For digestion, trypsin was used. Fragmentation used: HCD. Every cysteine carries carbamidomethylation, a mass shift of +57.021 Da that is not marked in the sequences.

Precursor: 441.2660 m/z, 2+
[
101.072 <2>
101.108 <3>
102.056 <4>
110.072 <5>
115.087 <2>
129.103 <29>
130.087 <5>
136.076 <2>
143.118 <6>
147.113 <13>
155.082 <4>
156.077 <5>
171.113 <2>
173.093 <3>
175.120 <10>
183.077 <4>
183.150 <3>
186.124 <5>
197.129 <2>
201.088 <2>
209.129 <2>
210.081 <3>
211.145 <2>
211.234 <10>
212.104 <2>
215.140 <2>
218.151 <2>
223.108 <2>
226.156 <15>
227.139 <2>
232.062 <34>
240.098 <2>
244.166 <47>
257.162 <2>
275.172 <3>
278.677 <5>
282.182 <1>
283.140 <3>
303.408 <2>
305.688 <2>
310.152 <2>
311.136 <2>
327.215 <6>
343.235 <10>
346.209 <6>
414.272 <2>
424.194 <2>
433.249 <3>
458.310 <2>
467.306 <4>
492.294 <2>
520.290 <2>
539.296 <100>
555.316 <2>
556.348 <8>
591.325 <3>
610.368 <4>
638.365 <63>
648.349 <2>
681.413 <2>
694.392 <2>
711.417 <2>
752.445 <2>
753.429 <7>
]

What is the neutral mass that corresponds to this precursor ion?
Computed: 880.517 Da. Method: (m/z − 1.00728) × 2.

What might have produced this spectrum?
AVRPDVPK - 99%

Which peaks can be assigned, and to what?
147.113: y1 | 244.166: y2 | 343.235: y3 | 555.316: y5 | 711.417: y6 | 171.113: b2 | 327.215: b3 | 539.296: b5 | 638.365: b6 | 129.103: y1-H2O | 130.087: y1-NH3 | 226.156: y2-H2O | 227.139: y2-NH3 | 694.392: y6-NH3 | 143.118: a2 | 610.368: a6 | 197.129: internal VP | 101.108: imm(K)

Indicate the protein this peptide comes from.
GH05406p (mRpS30, Q9VXP3), residues 539 to 546.

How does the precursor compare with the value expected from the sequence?
The calculated value is m/z 441.2638, and the resulting error is +5.0 ppm.

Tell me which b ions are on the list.
b2, b3, b5 and b6.

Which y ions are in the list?
y1, y2, y3, y5 and y6.